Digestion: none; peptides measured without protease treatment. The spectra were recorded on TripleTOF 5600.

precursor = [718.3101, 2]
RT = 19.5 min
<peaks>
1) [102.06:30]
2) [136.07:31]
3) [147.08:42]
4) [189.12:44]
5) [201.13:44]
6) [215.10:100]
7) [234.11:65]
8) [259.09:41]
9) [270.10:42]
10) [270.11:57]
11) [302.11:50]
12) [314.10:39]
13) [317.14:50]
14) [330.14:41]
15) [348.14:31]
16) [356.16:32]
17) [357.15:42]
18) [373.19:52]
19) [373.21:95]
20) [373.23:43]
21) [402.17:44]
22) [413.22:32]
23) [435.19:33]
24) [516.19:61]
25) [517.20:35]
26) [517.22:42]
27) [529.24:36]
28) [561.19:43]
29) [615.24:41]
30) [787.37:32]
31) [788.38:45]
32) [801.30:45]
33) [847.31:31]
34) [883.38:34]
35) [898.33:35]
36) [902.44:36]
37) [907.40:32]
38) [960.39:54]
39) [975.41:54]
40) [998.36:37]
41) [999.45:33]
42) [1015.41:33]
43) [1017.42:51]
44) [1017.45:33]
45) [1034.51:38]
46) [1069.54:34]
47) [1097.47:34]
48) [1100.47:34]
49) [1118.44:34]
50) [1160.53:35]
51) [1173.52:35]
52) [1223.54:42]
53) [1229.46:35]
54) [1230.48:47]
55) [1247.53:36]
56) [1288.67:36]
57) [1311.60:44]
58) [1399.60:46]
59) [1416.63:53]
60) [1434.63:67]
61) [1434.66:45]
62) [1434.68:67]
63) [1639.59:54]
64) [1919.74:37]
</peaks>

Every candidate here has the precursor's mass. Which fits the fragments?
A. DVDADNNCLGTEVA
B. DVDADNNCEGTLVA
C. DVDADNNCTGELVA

A

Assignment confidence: very strong
Assignments: 102.06 (Imm-E), 189.12 (y2), 215.10 (b2), 330.14 (b3), 516.19 (b5), 788.38 (y8-H2O), 847.31 (b8), 902.44 (y9-H2O), 960.39 (b9), 1017.42 (b10), 1017.45 (y10-H2O), 1100.47 (b11-H2O), 1118.44 (b11), 1229.46 (b12-H2O), 1230.48 (b12-NH3), 1247.53 (b12)